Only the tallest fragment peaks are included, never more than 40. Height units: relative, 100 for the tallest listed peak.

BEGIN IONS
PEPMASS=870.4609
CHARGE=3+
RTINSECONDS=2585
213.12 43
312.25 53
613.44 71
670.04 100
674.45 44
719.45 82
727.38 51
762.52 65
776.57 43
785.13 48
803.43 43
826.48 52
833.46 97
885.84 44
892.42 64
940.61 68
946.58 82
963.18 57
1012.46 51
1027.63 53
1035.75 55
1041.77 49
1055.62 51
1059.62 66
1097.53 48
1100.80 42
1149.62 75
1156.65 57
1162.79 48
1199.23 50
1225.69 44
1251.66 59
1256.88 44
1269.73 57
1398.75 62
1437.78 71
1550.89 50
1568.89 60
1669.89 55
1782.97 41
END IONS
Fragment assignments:
* 762.52 = y7
* 833.46 = y8 +A
* 946.58 = y9 +L
* 1059.62 = y10 +I
* 885.84 = y16²⁺
* 1035.75 = y19²⁺ +AID
* 1149.62 = y21²⁺ +VE
* 1199.23 = y22²⁺ +V
* 1256.88 = y23²⁺ +D
* 213.12 = b2 +PD
* 312.25 = b3 +V
* 1225.69 = b11
* 613.44 = b11²⁺
* 670.04 = b12²⁺ +I
* 1437.78 = b13 +V
* 719.45 = b13²⁺
* 1550.89 = b14 +L
Candidate: PDVVEAIDDRDIVLILASDVEANK
Probability correct: 99%
Could also be: none
Mods: none; Chemical formula: C113H189N29O41; Precursor mass error: +0.5 ppm; Share of listed intensity explained: 48%; Bonds covered: 12 of 23; Specificity: one end was not made by the enzyme

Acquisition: Conditions of this sample: run type: fraction series; organism: Candidatus Nanohaloarchaeum antarcticus with Halorubrum lacusprofundi (enrichment co-culture); material: cells (whole cell protein extract); extract: SDS-PAGE gel slice, in-gel trypsin digest; fraction: gel slice 52-95 kDa. Protease for the digest: trypsin. The peptides were measured on Orbitrap Fusion Lumos. MS2 resolution: low (0.5 m/z tolerance).